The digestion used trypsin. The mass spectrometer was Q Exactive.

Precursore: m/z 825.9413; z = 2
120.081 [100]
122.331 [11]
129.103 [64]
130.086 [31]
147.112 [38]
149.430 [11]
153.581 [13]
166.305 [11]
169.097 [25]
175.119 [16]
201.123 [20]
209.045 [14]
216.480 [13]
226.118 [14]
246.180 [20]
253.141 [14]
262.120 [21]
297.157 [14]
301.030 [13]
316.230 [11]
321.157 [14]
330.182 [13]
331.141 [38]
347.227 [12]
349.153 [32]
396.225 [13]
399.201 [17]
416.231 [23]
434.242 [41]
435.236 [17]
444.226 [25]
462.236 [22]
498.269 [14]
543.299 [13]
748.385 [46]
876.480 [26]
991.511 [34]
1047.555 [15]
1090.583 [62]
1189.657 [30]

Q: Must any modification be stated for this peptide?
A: Modifications to report: none.

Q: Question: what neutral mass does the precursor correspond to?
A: M = (m/z − 1.00728) × 2 = 1649.868 Da.

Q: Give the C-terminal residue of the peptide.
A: Lysine, i.e. K.

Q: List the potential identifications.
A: GGFSLVVDKGSEQTVK (0.99)

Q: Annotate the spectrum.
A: imm F 120.081, y1-H2O 129.103, y1-NH3 130.086, y1 147.112, int SL 201.123, y2 246.180, b3 262.120, a4 321.157, b4-H2O 331.141, y3 347.227, b4 349.153, a5 434.242, b5-H2O 444.226, b5 462.236, b6-H2O 543.299, y7 748.385, y8 876.480, y9 991.511, b11 1047.555, y10 1090.583, y11 1189.657

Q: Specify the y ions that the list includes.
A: y1, y2, y3, y7, y8, y9, y10 and y11.